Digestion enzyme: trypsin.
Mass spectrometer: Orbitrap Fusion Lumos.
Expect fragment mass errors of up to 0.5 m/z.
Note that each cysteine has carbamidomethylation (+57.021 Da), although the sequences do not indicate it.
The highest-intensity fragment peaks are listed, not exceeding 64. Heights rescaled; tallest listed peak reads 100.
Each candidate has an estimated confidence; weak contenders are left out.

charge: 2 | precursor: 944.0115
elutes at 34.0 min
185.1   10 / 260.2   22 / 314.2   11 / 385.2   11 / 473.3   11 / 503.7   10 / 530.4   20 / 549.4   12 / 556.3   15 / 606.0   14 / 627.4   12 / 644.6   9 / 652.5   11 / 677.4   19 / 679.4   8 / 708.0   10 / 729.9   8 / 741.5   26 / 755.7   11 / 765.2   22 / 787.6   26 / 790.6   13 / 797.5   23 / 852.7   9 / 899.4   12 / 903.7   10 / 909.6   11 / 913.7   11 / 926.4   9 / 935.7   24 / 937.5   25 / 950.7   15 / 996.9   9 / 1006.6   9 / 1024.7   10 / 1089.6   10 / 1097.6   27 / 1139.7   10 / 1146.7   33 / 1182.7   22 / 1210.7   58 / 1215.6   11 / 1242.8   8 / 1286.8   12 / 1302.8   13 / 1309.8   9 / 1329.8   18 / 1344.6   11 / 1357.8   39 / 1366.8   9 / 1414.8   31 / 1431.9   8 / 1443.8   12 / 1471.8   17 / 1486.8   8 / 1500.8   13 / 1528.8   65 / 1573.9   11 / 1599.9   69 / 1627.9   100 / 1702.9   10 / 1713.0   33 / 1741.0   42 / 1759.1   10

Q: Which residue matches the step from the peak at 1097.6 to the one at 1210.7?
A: A gap of 113.1 fits leucine or isoleucine (L/I), residue mass 113.1.

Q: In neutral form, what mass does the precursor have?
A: 1886.008 Da, which is the difference m/z − 1.00728 multiplied by 2.

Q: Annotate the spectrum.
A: [(185.1, "b2"), (260.2, "y2"), (314.2, "b3"), (385.2, "b4"), (473.3, "y5"), (530.4, "y6"), (549.4, "b10++"), (606.0, "b11++"), (677.4, "y7"), (679.4, "b12++"), (741.5, "b7"), (765.2, "b15++"), (787.6, "y15++"), (790.6, "y8"), (937.5, "b9"), (950.7, "y9"), (1097.6, "b10"), (1146.7, "y11"), (1182.7, "a11"), (1210.7, "b11"), (1302.8, "y12"), (1329.8, "a12"), (1357.8, "b12"), (1414.8, "b13"), (1431.9, "y13"), (1443.8, "a14"), (1471.8, "b14"), (1500.8, "a15"), (1528.8, "b15"), (1573.9, "y15"), (1599.9, "a16"), (1627.9, "b16"), (1702.9, "y16"), (1713.0, "a17"), (1741.0, "b17")]

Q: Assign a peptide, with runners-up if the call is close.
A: AIEAAERPVCLFGGGVIK
Estimated confidence: 0.99

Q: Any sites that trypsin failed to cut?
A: There are none.

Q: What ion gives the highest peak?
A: At m/z 1627.9: b16, corresponding to the first 16 residues (AIEAAERPVCLFGGGV), charge 1+.

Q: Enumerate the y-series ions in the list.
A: y2, y5, y6, y7, y8, y9, y11, y12, y13, y15 and y16.

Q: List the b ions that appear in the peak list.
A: b2, b3, b4, b7, b9, b10, b11, b12, b13, b14, b15, b16 and b17.